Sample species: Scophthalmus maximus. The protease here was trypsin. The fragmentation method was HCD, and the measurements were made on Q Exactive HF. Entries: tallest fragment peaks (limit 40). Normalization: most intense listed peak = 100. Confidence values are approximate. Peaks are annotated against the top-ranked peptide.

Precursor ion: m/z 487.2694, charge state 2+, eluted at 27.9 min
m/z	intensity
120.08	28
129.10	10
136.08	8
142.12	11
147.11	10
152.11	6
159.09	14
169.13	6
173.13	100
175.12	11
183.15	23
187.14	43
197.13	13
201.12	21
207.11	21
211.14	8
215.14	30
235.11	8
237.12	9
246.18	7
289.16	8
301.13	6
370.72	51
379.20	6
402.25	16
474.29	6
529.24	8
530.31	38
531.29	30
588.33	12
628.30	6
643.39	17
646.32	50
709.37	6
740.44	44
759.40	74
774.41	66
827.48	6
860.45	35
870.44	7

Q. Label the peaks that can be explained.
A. 175.12 (y1), 289.16 (y2), 402.25 (y3), 531.29 (y4), 646.32 (y5), 759.40 (y6), 860.45 (y7), 215.14 (b2), 628.30 (y5-H2O), 197.13 (b2-H2O), 187.14 (a2)

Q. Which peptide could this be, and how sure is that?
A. LTLDELNR
Conf.: near certain, 99%
Likely also present: FSPIQINR (2+, m/z 487.77): 235.11 (b2), 530.31 (y4), 643.39 (y5), 740.44 (y6), 827.48 (y7)